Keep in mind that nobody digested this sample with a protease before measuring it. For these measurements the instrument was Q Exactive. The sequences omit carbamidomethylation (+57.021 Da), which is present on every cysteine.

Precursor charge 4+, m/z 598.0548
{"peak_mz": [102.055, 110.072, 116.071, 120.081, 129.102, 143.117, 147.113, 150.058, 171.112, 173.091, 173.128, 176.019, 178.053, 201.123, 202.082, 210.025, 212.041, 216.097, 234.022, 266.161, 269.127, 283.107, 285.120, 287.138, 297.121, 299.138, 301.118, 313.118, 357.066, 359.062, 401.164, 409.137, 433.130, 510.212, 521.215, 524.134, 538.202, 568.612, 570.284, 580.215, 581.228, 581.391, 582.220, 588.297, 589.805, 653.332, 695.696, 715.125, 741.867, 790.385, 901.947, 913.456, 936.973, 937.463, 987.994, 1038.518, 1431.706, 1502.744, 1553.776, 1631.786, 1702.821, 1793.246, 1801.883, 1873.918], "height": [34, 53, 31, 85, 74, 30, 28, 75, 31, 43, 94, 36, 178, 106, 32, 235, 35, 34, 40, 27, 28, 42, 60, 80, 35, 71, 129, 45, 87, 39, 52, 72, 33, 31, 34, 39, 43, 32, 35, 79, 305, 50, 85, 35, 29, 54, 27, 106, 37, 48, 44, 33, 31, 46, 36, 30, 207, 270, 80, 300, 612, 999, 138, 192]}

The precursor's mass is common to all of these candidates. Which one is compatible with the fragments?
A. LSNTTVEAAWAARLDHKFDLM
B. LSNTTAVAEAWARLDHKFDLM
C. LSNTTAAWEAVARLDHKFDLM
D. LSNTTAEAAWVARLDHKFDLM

Answer: B
Matched b and y ions stand at 6 for A, 11 for B, 7 for C and 7 for D.

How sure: firm
What each peak is: 150.058 y(1)+; 653.332 y(5)+; 790.385 y(6)+; 1431.706 y(11)+; 1502.744 y(12)+; 1631.786 y(13)+; 1702.821 y(14)+; 1801.883 y(15)+; 936.973 y(16)++; 201.123 b(2)+; 588.297 b(6)+; 570.284 b(6)-H2O+; 173.128 a(2)+; 102.055 immonium E; 110.072 immonium H; 120.081 immonium F